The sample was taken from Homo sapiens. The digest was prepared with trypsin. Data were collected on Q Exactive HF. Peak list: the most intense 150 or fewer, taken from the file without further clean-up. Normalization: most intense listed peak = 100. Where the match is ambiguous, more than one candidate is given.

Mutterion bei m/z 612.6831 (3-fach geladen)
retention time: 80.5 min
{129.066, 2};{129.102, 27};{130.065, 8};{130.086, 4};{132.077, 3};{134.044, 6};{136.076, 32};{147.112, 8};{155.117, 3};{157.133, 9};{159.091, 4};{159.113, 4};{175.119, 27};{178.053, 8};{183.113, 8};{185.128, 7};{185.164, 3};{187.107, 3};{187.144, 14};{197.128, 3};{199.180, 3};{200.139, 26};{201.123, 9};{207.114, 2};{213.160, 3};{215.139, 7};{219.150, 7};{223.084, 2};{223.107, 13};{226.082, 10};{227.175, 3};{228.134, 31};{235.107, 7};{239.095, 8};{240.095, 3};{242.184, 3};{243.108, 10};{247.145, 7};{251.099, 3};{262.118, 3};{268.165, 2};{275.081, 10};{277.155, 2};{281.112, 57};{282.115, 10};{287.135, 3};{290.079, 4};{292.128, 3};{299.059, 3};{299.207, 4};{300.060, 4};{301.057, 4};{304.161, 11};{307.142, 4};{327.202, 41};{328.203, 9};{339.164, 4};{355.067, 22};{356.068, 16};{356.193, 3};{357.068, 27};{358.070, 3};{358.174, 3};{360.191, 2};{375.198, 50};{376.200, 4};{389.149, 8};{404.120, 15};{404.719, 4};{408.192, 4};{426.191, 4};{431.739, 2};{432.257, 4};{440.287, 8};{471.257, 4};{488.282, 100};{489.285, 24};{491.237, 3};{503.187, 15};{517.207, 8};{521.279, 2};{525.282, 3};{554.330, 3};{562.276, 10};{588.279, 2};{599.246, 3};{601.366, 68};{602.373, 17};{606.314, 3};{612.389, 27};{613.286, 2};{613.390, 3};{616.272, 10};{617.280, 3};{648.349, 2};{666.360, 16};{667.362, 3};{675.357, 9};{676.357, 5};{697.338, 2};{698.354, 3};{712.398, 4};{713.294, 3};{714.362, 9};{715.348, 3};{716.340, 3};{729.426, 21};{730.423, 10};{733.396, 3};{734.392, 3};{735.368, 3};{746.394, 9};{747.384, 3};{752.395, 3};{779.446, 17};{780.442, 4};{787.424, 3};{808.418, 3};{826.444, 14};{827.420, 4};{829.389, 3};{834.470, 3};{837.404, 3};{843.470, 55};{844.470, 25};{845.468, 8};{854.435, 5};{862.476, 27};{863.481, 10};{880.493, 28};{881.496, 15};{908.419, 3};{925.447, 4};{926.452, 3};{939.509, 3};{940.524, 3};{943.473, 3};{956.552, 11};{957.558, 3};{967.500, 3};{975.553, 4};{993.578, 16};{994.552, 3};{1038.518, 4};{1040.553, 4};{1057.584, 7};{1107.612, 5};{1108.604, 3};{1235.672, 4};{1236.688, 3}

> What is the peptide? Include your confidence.
KLW(+3.99)AYLTINQLLAER (confidence 0.90)

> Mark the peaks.
y1: 175.119
y2: 304.161
y3: 375.198
y4: 488.282
y5: 601.366
y6: 729.426
y7: 843.470
y8: 956.552
b2: 242.184
b3: 432.257
b5: 666.360
b6: 779.446
b7: 880.493
b8: 993.578
b9: 1107.612
b10: 1235.672
y2-NH3: 287.135
y3-NH3: 358.174
y4-NH3: 471.257
y6-NH3: 712.398
y7-NH3: 826.444
b5-H2O: 648.349
b7-H2O: 862.476
internal LA-CO: 157.133
internal LA: 185.128
internal LT-CO: 187.144
internal LT-H2O: 197.128
internal LL-CO: 199.180
internal IN-CO: 200.139
internal AY-CO: 207.114
internal LT: 215.139
internal LL: 227.175
internal IN: 228.134
internal AY: 235.107
internal NQ: 243.108
internal W(+3.99)A: 262.118
internal YL: 277.155
internal INQ: 356.193
immonium Y: 136.076
immonium W: 159.091
y3 isotope: 376.200
y4 isotope: 489.285
y5 isotope: 602.373
b5 isotope: 667.362
y6 isotope: 730.423
y7 isotope: 844.470
y7 2nd isotope: 845.468
b7-H2O isotope: 863.481
b7 isotope: 881.496
y8 isotope: 957.558

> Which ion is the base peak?
At m/z 488.282 the ion is y4, which denotes the last 4 residues (LAER), charge 1+.

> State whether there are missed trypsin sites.
Yes; the enzyme missed 1, after K1.

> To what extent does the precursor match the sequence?
The calculated m/z comes out at 612.6841, for an error of -1.7 ppm.